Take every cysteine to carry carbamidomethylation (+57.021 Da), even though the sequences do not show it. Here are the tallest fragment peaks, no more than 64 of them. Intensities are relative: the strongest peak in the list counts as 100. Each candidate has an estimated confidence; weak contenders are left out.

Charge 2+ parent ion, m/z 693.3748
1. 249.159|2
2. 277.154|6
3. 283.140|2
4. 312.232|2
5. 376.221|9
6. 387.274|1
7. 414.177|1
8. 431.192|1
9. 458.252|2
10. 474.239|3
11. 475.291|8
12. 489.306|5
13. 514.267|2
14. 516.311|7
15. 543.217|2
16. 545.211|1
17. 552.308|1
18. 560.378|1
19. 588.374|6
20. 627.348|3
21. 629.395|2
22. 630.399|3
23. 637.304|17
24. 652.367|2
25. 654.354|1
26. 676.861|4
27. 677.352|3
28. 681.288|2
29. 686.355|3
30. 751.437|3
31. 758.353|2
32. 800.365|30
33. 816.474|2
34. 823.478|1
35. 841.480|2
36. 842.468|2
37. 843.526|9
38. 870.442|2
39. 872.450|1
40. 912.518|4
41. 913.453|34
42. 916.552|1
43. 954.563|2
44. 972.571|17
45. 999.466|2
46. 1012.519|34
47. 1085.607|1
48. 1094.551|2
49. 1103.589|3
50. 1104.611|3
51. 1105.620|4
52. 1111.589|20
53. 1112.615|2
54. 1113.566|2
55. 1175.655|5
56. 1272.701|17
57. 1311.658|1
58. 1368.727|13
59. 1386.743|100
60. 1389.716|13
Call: NPAMEK[hydroxyisobutyryl]LELVR
Certainty: uncertain, 40%
Competing matches: another sequence or form (uncertain, 60%)
Neutral mass: 1384.735 Da
Ions assigned: b3 = 283.140 | y3 = 387.274 | b4 = 414.177 | y4 = 516.311 | b5 = 543.217 | y8++ = 552.308 | y10-H2O++ = 627.348 | y5 = 629.395 | y6 = 843.526 | b7 = 870.442 | y7-H2O = 954.563 | y7 = 972.571 | b8 = 999.466 | y8-H2O = 1085.607 | b9-H2O = 1094.551

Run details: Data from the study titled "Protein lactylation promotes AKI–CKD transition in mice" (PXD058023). Sample origin: Mus musculus. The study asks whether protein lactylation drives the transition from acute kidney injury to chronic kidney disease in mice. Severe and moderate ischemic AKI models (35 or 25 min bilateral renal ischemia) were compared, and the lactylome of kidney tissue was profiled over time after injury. Experimental condition: material: kidney. Protease used: trypsin. Note that the instrument was timsTOF Pro. Note that fragments of known charge are reported as if singly charged.